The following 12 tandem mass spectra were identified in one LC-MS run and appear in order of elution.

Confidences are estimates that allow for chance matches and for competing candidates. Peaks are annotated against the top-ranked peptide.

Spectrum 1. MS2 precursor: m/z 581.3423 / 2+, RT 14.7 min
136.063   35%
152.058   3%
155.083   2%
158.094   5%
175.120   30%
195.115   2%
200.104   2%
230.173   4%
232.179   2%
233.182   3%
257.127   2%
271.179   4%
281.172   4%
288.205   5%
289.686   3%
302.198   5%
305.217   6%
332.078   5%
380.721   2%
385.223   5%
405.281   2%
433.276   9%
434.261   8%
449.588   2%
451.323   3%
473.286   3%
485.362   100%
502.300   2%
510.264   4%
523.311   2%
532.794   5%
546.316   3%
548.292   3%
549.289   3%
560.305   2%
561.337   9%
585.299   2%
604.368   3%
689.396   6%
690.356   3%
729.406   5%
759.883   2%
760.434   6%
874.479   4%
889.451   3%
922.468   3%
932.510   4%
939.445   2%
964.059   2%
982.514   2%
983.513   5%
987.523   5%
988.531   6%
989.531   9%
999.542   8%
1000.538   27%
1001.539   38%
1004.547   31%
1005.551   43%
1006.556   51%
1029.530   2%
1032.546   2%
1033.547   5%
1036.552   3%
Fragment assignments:
158.094 → y1-NH3
175.120 → y1
271.179 → y2-NH3
288.205 → y2
305.217 → tag ion
385.223 → y3-NH3
405.281 → a1
433.276 → b1
473.286 → y4
561.337 → b2
689.396 → b3
729.406 → y6
760.434 → b4
874.479 → b5
Putative peptide: (tmtpro)-QQQANLR
Confidence: 99%
Modifications: a TMTpro tag on the N-terminus; Molecular formula: C42[13C]7H85N15[15N]2O15; Precursor error: +9.8 ppm; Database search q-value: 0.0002; From protein: G patch domain-containing protein 11 (Gpatch11, Q3UFS4)

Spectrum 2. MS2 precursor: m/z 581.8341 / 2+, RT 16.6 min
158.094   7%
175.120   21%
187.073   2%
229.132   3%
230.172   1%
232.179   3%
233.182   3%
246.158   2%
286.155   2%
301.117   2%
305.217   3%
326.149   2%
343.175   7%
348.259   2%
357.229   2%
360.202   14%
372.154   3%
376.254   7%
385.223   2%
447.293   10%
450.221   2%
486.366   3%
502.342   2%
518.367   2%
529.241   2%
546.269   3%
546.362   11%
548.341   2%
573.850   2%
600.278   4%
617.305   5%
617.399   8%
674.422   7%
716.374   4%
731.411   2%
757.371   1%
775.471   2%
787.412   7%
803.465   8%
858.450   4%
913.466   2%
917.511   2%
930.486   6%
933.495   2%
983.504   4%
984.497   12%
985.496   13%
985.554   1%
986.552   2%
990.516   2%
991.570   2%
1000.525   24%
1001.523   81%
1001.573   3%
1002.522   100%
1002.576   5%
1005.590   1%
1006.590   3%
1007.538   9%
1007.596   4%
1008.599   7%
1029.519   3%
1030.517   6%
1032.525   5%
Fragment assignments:
158.094 → y1-NH3
175.120 → y1
229.132 → y2-NH3
246.158 → y2
301.117 → int(GEN)
305.217 → tag ion
343.175 → y3-NH3
348.259 → a1
360.202 → y3
372.154 → int(AGEN)
376.254 → b1
447.293 → b2
518.367 → a3
529.241 → y5-NH3
546.269 → y5
546.362 → b3
600.278 → y6-NH3
617.305 → y6
617.399 → b4
674.422 → b5
716.374 → y7
775.471 → a6
787.412 → y8
803.465 → b6
917.511 → b7
Putative peptide: (tmtpro)-AAVAGENAR
Confidence: 99%
Modifications: a TMTpro tag on the N-terminus; Molecular formula: C42[13C]7H84N14[15N]2O16; Precursor error: +9.4 ppm; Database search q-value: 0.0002; From protein: RNA-binding Raly-like protein (Ralyl, Q8BTF8)

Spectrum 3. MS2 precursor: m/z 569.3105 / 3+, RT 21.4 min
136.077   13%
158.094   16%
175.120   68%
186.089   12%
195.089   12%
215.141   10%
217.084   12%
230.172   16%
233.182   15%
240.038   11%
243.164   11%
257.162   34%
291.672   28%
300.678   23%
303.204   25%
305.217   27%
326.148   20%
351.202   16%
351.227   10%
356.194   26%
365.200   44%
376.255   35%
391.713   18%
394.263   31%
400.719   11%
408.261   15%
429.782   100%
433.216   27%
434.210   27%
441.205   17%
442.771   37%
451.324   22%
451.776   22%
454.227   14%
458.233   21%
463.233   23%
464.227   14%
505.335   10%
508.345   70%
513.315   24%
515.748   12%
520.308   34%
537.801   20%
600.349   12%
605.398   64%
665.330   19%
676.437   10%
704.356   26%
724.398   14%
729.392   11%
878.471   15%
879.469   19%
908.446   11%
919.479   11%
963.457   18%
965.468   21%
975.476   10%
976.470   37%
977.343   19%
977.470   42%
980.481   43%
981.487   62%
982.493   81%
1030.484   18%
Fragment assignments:
257.162 → b2²⁺
291.672 → b3-H2O²⁺
300.678 → b3²⁺
303.204 → y3²⁺
305.217 → tag ion
356.194 → b4-H2O²⁺
365.200 → b4²⁺
376.255 → b1
391.713 → b5-H2O²⁺
400.719 → b5²⁺
451.324 → y1
458.233 → b6²⁺
508.345 → y2
513.315 → b2
515.748 → b7²⁺
600.349 → b3
605.398 → y3
676.437 → y4
729.392 → b4
1030.484 → b7
Putative peptide: (tmtpro)-AHSEADDAPGK(tmtpro)
Confidence: 99%
Modifications: a TMTpro tag on the N-terminus and a TMTpro tag on K11; Molecular formula: C60[13C]14H118N16[15N]4O25; Precursor error: +9.9 ppm; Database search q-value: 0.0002; From protein: EGF domain-specific O-linked N-acetylglucosamine transferase (Eogt, Q8BYW9)

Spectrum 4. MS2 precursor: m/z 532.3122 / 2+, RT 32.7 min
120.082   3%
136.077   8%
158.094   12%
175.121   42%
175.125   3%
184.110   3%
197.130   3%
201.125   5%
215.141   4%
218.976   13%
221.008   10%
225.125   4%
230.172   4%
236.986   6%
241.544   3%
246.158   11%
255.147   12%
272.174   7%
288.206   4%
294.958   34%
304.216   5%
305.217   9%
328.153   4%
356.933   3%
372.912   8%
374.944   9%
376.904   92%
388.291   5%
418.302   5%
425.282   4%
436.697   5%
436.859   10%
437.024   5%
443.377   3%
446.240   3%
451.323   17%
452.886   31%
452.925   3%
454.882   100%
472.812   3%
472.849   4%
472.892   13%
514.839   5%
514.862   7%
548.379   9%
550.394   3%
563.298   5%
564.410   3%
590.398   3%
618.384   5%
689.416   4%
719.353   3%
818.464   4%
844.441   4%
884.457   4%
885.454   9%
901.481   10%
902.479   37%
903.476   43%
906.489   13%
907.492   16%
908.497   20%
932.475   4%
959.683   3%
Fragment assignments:
158.094 → y1-NH3
175.121 → y1
246.158 → y2
305.217 → tag ion
418.302 → b1
446.240 → y4
618.384 → b3
689.416 → b4
818.464 → b5
Putative peptide: (tmtpro)-LAEAEAR
Confidence: 90%
Modifications: a TMTpro tag on the N-terminus; Molecular formula: C39[13C]7H79N11[15N]2O15; Precursor error: +9.8 ppm; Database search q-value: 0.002

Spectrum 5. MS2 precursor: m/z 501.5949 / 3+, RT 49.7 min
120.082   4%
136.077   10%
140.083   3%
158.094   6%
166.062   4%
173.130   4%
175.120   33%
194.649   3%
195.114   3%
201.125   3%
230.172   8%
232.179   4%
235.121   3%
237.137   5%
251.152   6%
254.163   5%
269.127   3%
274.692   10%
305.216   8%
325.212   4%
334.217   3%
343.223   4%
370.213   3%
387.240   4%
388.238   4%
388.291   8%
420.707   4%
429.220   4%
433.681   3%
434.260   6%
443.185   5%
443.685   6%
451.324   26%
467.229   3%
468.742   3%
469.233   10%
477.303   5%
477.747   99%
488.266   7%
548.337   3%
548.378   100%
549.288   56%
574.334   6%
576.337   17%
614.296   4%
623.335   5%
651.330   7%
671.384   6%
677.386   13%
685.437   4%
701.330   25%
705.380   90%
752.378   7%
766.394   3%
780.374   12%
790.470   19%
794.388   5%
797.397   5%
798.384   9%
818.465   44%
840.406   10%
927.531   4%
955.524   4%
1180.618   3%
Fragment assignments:
120.082 → F immonium
136.077 → Y immonium
158.094 → y1-NH3
175.120 → y1
305.216 → tag ion
420.707 → y6-NH3²⁺
429.220 → y6²⁺
434.260 → b1
467.229 → y3
468.742 → y7-H2O²⁺
469.233 → y7-NH3²⁺
477.747 → y7²⁺
488.266 → int(PRSF)
549.288 → b2
614.296 → y4
651.330 → int(PRSFY)
701.330 → y5
780.374 → int(PRSFYE)
840.406 → y6-NH3
Putative peptide: (tmtpro)-EDPRSFYER
Confidence: 99%
Modifications: a TMTpro tag on the N-terminus; Molecular formula: C60[13C]7H100N16[15N]2O21; Precursor error: +9.5 ppm; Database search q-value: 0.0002; From protein: Cytoplasmic dynein 1 heavy chain 1 (Dync1h1, Q9JHU4)

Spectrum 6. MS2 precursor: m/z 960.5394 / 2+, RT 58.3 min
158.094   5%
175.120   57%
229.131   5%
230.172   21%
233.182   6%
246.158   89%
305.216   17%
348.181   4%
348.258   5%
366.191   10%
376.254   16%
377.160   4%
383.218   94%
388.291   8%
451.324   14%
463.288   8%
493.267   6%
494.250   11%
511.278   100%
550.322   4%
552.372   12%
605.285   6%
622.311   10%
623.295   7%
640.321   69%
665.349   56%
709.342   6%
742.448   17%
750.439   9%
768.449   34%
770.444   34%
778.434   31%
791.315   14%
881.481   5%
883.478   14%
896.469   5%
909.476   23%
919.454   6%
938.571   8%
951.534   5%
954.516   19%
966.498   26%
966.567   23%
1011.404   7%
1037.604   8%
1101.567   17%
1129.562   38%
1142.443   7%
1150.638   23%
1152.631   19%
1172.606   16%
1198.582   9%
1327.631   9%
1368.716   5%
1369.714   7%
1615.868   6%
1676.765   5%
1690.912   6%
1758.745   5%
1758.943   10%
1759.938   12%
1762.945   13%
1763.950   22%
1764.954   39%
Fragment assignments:
305.216 → tag ion
451.324 → y1
552.372 → y2
750.439 → y4-H2O
768.449 → y4
883.478 → y5
951.534 → prec-H2O²⁺
1037.604 → b6
1152.631 → b7
1368.716 → b9
1369.714 → b9+i
Putative peptide: (tmtpro)-FMQRGLDSETK(tmtpro)
Confidence: 90%
Modifications: a TMTpro tag on the N-terminus and a TMTpro tag on K11; Molecular formula: C71[13C]14H140N18[15N]4O25S; Precursor error: +11.0 ppm; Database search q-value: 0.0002; From protein: M-phase phosphoprotein 6 (Mphosph6, Q9D1Q1)

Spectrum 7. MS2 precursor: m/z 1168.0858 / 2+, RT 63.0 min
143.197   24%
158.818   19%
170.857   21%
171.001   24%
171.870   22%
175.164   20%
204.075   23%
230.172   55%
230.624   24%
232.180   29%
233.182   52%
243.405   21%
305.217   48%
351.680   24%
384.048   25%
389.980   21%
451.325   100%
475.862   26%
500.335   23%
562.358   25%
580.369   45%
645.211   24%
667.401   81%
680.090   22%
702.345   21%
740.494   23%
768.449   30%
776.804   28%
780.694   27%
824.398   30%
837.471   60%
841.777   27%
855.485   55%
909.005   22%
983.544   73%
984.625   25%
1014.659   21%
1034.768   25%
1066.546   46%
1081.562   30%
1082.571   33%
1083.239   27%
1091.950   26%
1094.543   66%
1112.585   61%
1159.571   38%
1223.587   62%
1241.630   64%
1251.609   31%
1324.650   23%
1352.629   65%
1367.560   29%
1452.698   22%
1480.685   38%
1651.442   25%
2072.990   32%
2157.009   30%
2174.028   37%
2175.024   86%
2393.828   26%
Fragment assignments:
305.217 → tag ion
451.325 → y1
562.358 → y2-H2O
580.369 → y2
645.211 → b5-NH3
667.401 → y3
768.449 → y4
837.471 → y10²⁺
855.485 → y5
983.544 → y7
1066.546 → a6
1081.562 → y14²⁺
1094.543 → b6
1112.585 → y8
1159.571 → prec-NH3²⁺
1223.587 → b7
1241.630 → y9
1352.629 → b8
1452.698 → a10
1480.685 → b10
Putative peptide: (ac)-MMENNK(tmtpro)EEGASTSEK(tmtpro)
Confidence: 99%
Modifications: acetylation on the N-terminus, a TMTpro tag on K6 and a TMTpro tag on K15; Molecular formula: C83[13C]14H161N21[15N]4O36S2; Precursor error: +10.4 ppm; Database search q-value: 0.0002; From protein: Transcriptional regulator ATRX (Atrx, Q61687)

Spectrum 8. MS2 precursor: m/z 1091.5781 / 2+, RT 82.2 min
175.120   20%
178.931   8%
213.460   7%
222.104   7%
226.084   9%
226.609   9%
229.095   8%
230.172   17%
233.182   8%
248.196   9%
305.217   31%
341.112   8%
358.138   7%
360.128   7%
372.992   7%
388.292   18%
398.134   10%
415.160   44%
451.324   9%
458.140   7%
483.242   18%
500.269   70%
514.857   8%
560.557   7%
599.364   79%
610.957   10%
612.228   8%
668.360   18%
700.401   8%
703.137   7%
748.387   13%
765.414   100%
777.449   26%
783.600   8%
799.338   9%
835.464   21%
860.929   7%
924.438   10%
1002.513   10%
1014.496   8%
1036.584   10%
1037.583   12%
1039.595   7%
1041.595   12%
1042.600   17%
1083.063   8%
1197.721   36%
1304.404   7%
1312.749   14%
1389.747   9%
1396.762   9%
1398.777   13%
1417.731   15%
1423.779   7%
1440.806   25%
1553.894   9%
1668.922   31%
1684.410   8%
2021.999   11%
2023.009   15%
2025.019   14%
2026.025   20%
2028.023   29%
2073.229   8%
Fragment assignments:
175.120 → y1
226.084 → b2-H2O
229.095 → int(NN)
305.217 → tag ion
341.112 → b3-NH3
358.138 → b3
398.134 → b4-NH3
415.160 → b4
483.242 → y4-NH3
500.269 → y4
599.364 → y8²⁺
612.228 → b6-NH3
668.360 → y6
748.387 → y7-NH3
765.414 → y7
777.449 → y11²⁺
1083.063 → prec-NH3²⁺
1197.721 → y8
1312.749 → y9
1389.747 → a10
1417.731 → b10
1423.779 → y10-NH3
1440.806 → y10
1553.894 → y11
1668.922 → y12
Putative peptide: (ac)-SNNGVDIQDK(tmtpro)PPAPPMR
Confidence: 99%
Modifications: acetylation on the N-terminus and a TMTpro tag on K10; Molecular formula: C87[13C]7H153N25[15N]2O30S; Precursor error: +11.2 ppm; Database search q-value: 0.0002; From protein: Serine/threonine-protein kinase PAK 1 (Pak1, O88643)

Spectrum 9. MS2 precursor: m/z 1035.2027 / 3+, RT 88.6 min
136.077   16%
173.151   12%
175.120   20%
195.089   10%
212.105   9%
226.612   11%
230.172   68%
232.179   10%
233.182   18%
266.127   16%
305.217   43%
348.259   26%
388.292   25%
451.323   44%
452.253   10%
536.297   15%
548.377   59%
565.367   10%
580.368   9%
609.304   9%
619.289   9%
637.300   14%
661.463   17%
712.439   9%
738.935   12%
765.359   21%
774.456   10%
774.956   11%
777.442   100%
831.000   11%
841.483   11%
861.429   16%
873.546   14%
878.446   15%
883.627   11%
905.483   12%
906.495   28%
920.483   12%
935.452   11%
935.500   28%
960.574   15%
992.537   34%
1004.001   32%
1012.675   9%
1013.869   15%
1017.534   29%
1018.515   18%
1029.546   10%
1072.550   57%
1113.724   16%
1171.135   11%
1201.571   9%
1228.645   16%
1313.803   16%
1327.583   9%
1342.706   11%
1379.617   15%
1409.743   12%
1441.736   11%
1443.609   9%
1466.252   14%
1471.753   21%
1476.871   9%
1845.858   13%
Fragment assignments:
136.077 → Y immonium
305.217 → tag ion
451.323 → y1
452.253 → b1
738.935 → y7²⁺
774.456 → y8²⁺
774.956 → y8²⁺+i
831.000 → y9²⁺
883.627 → y2
905.483 → b5-CH4SO
1012.675 → y3
1013.869 → prec-CH4SO³⁺
1113.724 → y4
1313.803 → y6
1443.609 → b9
1476.871 → y7
Putative peptide: (tmtpro)-M(ox)QM(ox)LEDEDDLAYAETEK(tmtpro)K(tmtpro)
Confidence: 90%
Modifications: a TMTpro tag on the N-terminus, oxidation on M1, oxidation on M3, a TMTpro tag on K17 and a TMTpro tag on K18; Molecular formula: C114[13C]21H218N24[15N]6O47S2; Precursor error: +9.8 ppm; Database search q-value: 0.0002; From protein: Cytoplasmic dynein 1 heavy chain 1 (Dync1h1, Q9JHU4)

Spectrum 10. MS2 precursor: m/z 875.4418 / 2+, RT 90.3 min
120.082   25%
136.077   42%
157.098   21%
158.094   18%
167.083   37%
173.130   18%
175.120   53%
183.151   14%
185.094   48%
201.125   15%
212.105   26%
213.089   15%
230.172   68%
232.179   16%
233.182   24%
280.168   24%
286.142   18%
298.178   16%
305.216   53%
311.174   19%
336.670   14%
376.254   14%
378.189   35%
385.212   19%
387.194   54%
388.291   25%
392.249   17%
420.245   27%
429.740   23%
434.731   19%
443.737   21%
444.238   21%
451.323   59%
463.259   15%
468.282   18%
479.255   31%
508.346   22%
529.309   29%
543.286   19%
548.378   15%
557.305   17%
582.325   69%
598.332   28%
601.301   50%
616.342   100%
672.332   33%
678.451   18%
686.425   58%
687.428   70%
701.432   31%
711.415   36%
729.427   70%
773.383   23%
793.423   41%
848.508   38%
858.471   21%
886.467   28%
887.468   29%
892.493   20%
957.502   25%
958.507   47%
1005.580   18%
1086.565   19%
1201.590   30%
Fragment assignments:
120.082 → F immonium
305.216 → tag ion
392.249 → a1
420.245 → b1
463.259 → y4
479.255 → b6²⁺
529.309 → a2
543.286 → b7²⁺
557.305 → b2
672.332 → b3
773.383 → b4
858.471 → a5
886.467 → b5
887.468 → b5+i
957.502 → b6
Putative peptide: (tmtpro)-DHDTLAQDSPSLF
Confidence: 90%
Modifications: a TMTpro tag on the N-terminus; Molecular formula: C70[13C]7H117N17[15N]2O27; Precursor error: +8.5 ppm; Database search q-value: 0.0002; From protein: HCLS1-binding protein 3 (Hs1bp3, Q3TC93)

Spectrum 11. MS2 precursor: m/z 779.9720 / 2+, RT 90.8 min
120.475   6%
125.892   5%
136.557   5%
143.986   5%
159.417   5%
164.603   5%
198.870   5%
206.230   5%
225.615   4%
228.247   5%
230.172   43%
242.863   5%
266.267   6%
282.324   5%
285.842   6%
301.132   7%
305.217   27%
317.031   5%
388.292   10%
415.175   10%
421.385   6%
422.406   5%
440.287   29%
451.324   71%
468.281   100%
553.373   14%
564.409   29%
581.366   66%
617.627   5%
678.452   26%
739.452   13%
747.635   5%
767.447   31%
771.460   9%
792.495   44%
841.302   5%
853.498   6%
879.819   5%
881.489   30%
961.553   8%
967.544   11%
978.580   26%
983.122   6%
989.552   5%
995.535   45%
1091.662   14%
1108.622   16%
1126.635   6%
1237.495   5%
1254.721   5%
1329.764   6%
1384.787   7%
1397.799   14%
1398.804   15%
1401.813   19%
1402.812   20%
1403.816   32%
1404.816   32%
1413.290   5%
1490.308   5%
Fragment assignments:
301.132 → int(WN)
305.217 → tag ion
415.175 → int(WNN)
440.287 → a1
451.324 → y1
468.281 → b1
553.373 → a2
564.409 → y2
581.366 → b2
678.452 → y3
739.452 → a3
767.447 → b3
771.460 → prec-NH3²⁺
792.495 → y4
853.498 → a4
881.489 → b4
961.553 → y5-NH3
967.544 → a5
978.580 → y5
995.535 → b5
1091.662 → y6
1108.622 → b6
Putative peptide: (tmtpro)-YLWNNIK(tmtpro)
Confidence: 99%
Modifications: a TMTpro tag on the N-terminus and a TMTpro tag on K7; Molecular formula: C62[13C]14H117N13[15N]4O17; Precursor error: +8.3 ppm; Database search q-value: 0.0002

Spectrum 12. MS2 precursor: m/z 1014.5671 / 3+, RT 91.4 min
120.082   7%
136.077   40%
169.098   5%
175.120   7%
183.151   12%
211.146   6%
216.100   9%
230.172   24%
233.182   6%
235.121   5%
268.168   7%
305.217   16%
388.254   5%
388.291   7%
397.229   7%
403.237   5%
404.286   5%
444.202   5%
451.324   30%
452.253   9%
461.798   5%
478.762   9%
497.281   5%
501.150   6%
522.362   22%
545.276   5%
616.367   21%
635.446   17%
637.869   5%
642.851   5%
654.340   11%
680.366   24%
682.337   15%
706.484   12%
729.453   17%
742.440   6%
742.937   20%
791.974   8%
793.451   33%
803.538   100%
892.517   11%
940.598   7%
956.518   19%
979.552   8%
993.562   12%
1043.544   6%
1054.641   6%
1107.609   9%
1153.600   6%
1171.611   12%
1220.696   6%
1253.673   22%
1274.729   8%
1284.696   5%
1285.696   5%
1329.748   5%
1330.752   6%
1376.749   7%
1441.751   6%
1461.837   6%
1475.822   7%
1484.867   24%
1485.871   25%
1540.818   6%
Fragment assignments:
136.077 → Y immonium
169.098 → int(PA)
183.151 → int(PI-CO)
211.146 → int(PI)
216.100 → int(SQ)
235.121 → int(HP)
268.168 → int(PIG)
305.217 → tag ion
451.324 → y1
452.253 → b1
522.362 → y2
545.276 → int(PIGYN)
616.367 → b3-CH4SO
635.446 → y3
637.869 → y9²⁺
680.366 → b3
682.337 → int(PIGYNH)
706.484 → y4
729.453 → b4-CH4SO
742.937 → y11²⁺
793.451 → b4
803.538 → y5
892.517 → b5-CH4SO
940.598 → y6
956.518 → b5
979.552 → b6-CH4SO
1043.544 → b6
1054.641 → y7
1107.609 → b7-CH4SO
1153.600 → b7-H2O
1171.611 → b7
1220.696 → b8-CH4SO
1274.729 → y9
1284.696 → b8
1285.696 → b8+i
1484.867 → y11
1485.871 → y11+i
Putative peptide: (tmtpro)-M(ox)LDLYSQISSVPIGYNHPALAK(tmtpro)
Confidence: 99%
Modifications: a TMTpro tag on the N-terminus, oxidation on M1 and a TMTpro tag on K22; Molecular formula: C126[13C]14H223N29[15N]4O39S; Precursor error: +7.9 ppm; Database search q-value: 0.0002; From protein: 4-aminobutyrate aminotransferase, mitochondrial (Abat, P61922)

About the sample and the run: Source species: Mus musculus. Recorded for this sample: run type: fraction series; material: cerebellum; fraction: 42. The digesting enzyme was trypsin. The spectra come from Orbitrap Exploris 480, and fragmentation was by HCD.